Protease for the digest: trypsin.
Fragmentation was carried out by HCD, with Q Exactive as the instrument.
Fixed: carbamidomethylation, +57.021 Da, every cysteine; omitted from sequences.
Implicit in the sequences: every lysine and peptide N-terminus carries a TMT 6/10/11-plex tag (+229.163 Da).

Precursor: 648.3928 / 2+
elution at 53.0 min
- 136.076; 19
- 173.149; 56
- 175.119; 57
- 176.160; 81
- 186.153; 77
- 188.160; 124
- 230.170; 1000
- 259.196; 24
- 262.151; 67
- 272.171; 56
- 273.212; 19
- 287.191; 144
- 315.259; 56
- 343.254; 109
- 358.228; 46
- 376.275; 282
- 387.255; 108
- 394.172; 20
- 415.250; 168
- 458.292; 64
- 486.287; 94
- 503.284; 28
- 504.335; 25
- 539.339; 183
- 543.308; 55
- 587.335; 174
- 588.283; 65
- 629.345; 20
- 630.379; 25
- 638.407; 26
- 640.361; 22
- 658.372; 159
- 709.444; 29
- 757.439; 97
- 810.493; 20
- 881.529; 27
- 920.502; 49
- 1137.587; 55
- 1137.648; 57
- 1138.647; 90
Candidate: GQATAVYK
Assignment confidence: 0.99
Elemental formula: C53[13C]8H100N12[15N]2O16; Monoisotopic mass: 1294.7651 Da; Error: +4.6 ppm; Explained intensity: 70%; Bond coverage: 7 of 7; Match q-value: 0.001; Observed mass: 1294.771 Da
What each peak is:
136.076: Y immonium
230.170: tag ion
259.196: a1
287.191: b1
376.275: y1
387.255: a2
415.250: b2
458.292: a3
486.287: b3
539.339: y2
587.335: b4
630.379: a5
638.407: y3
640.361: b5-H2O
658.372: b5
709.444: y4
757.439: b6
810.493: y5
881.529: y6
920.502: b7